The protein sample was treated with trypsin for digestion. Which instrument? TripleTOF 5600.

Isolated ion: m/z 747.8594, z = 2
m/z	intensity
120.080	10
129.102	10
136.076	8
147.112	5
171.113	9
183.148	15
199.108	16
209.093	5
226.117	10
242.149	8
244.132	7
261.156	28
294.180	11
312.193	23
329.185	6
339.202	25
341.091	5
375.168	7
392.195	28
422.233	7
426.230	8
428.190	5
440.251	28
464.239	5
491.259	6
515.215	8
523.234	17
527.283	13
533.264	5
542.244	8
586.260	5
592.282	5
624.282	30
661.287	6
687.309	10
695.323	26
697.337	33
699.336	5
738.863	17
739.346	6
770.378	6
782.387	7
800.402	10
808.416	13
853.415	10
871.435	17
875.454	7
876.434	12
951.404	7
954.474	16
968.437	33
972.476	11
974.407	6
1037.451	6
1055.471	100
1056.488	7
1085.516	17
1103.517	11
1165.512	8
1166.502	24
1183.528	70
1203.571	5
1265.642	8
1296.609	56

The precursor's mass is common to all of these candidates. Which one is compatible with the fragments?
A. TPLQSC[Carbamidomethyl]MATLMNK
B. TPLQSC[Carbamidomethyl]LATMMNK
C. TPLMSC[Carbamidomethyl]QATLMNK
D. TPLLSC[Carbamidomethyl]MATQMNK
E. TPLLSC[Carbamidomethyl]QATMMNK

Answer: B

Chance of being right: 0.99
Assigned peaks:
* 147.112 = y1
* 261.156 = y2
* 392.195 = y3
* 523.234 = y4
* 624.282 = y5
* 695.323 = y6
* 808.416 = y7
* 968.437 = y8
* 1055.471 = y9
* 1183.528 = y10
* 1296.609 = y11
* 697.337 = y12^2+
* 199.108 = b2
* 312.193 = b3
* 440.251 = b4
* 527.283 = b5
* 687.309 = b6
* 800.402 = b7
* 871.435 = b8
* 972.476 = b9
* 1103.517 = b10
* 129.102 = y1-18
* 244.132 = y2-17
* 375.168 = y3-17
* 951.404 = y8-17
* 1037.451 = y9-18
* 1165.512 = y10-18
* 1166.502 = y10-17
* 294.180 = b3-18
* 422.233 = b4-18
* 782.387 = b7-18
* 853.415 = b8-18
* 954.474 = b9-18
* 1085.516 = b10-18
* 171.113 = a2
* 738.863 = prec-18^2+
* 739.346 = prec-17^2+
* 242.149 = int LQ
* 329.185 = int LQS
* 339.202 = int PLQ